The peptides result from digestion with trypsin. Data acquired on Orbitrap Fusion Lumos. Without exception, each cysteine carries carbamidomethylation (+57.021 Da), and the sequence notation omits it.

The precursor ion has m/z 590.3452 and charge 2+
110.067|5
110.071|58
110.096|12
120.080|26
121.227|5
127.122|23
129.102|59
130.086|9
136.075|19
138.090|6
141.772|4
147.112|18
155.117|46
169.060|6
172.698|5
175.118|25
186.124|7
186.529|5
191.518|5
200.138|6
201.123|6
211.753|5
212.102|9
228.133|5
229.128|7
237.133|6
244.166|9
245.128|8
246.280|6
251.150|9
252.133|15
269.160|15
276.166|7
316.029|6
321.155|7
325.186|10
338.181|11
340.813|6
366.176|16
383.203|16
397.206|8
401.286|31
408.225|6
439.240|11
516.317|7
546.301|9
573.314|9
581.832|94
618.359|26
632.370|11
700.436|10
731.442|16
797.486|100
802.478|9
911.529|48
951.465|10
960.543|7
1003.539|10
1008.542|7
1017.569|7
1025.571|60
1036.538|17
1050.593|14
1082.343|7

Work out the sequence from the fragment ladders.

The precursor, m/z 590.3452 with charge state 2+, has neutral mass 1178.676 Da.

The y-ion series, read from the C-terminus, with a start of 19.018 (water plus a proton):
y1 175.118: +156.100 = R
y3 401.286: +226.168 = tentatively L/I + L/I
y4 516.317: +115.031 = D
y6 700.436: +184.119 = a gap, perhaps A + L/I
y7 797.486: +97.050 = P
y8 911.529: +114.043 = N
y9 1025.571: +114.042 = N
From the final y ion to the full peptide (MH+): 154.11 = K with the terminal +26.02

b ladder (N-terminus first), start = proton (1.007):
b1 155.117: +154.110 = K with the terminal +26.02
b2 269.160: +114.043 = N
b3 383.203: +114.043 = N

That gives [Delta:H(2)C(2)]-KNNP[gap 184.119]D[gap 226.168]R; these steps do not settle the rest.

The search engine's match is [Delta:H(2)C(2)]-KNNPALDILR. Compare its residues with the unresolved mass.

184.119: AL, 184.121 by calculation
226.168: IL, 226.168 by calculation
Calculated mass 1178.677 Da; observed 1178.676 Da.

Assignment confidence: 0.90
Marked peaks:
  175.118 y1
  401.286 y3
  516.317 y4
  700.436 y6
  797.486 y7
  911.529 y8
  1025.571 y9
  155.117 b1
  269.160 b2
  383.203 b3
  1008.542 y9-NH3
  251.150 b2-H2O
  252.133 b2-NH3
  366.176 b3-NH3
  127.122 a1
  581.832 precursor-NH3^2
  212.102 NP internal
  397.206 PALD internal